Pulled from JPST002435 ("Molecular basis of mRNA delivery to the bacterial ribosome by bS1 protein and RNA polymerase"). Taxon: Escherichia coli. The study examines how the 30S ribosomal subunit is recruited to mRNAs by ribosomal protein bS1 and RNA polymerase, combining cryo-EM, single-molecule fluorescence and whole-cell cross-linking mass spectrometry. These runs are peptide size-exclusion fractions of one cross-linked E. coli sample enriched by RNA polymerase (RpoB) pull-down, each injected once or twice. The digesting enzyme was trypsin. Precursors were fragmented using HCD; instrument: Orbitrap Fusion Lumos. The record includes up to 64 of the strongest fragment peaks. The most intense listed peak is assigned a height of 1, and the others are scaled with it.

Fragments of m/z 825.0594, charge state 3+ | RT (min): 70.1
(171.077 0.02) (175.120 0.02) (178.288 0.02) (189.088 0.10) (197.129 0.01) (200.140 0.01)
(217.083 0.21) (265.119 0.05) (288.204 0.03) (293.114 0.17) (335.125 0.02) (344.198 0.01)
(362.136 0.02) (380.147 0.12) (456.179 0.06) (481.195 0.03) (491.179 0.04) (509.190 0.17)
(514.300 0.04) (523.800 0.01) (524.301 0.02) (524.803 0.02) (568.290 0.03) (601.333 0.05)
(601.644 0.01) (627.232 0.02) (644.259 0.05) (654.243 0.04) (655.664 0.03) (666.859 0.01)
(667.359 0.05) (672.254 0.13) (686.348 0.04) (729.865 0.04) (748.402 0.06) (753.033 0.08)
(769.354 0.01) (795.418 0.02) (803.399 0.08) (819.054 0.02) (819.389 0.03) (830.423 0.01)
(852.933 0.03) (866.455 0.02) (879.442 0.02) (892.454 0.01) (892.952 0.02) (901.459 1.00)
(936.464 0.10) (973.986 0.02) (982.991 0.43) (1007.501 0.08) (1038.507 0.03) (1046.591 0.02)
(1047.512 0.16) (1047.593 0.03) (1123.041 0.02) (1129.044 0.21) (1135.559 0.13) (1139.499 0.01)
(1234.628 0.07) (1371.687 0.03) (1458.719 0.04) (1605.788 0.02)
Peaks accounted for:
m/z 175.120: y1
m/z 189.088: a2
m/z 197.129: internal PV
m/z 217.083: b2
m/z 265.119: internal EY-CO
m/z 288.204: y2
m/z 293.114: internal EY
m/z 344.198: internal PVF
m/z 362.136: b3-H2O
m/z 380.147: b3
m/z 456.179: internal YEY
m/z 481.195: a4
m/z 491.179: b4-H2O
m/z 509.190: b4
m/z 514.300: y4
m/z 568.290: y10²⁺
m/z 601.333: y5
m/z 644.259: a5
m/z 654.243: b5-H2O
m/z 667.359: internal PVFSHV
m/z 672.254: b5
m/z 686.348: y12²⁺
m/z 729.865: y13²⁺
m/z 748.402: y6
m/z 753.033: y19³⁺
m/z 769.354: b13²⁺
m/z 803.399: y14²⁺
m/z 819.054: precursor-H2O³⁺
m/z 819.389: precursor-NH3³⁺
m/z 852.933: y15²⁺
m/z 879.442: y7
m/z 892.454: y16-H2O²⁺
m/z 892.952: y16-NH3²⁺
m/z 901.459: y16²⁺
m/z 936.464: y8
m/z 973.986: y17-H2O²⁺
m/z 982.991: y17²⁺
m/z 1007.501: y9
m/z 1038.507: y18-H2O²⁺
m/z 1047.512: y18²⁺
m/z 1129.044: y19²⁺
m/z 1135.559: y10
m/z 1234.628: y11
m/z 1371.687: y12
m/z 1458.719: y13
m/z 1605.788: y14
Sequences that fit:
1) SEYEYPVFSHVQAGMFSPELR (0.99)
Modifications: none | Elemental formula: C113H161N27O34S | Intensity explained: 93% | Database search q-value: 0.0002 | Species: Escherichia coli | Order not shown by the fragments: S1-E2, P18-E19